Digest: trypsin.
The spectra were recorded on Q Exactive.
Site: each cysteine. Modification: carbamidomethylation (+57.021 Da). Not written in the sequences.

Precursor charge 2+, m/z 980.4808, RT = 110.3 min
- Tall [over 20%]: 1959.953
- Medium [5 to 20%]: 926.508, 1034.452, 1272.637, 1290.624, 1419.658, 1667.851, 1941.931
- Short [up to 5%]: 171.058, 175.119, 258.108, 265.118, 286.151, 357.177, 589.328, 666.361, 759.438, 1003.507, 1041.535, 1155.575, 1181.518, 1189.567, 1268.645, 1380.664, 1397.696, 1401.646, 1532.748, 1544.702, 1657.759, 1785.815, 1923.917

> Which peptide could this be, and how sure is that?
YEGGRELNDFISYLQR (confidence 99%)

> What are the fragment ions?
  175.119 y1
  666.361 y5
  926.508 y7
  1041.535 y8
  1155.575 y9
  1268.645 y10
  1397.696 y11
  1667.851 y14
  1034.452 b9
  1181.518 b10
  1544.702 b13
  286.151 y2-NH3
  1380.664 y11-NH3
  265.118 a2
  1959.953 p
  357.177 internal-ELN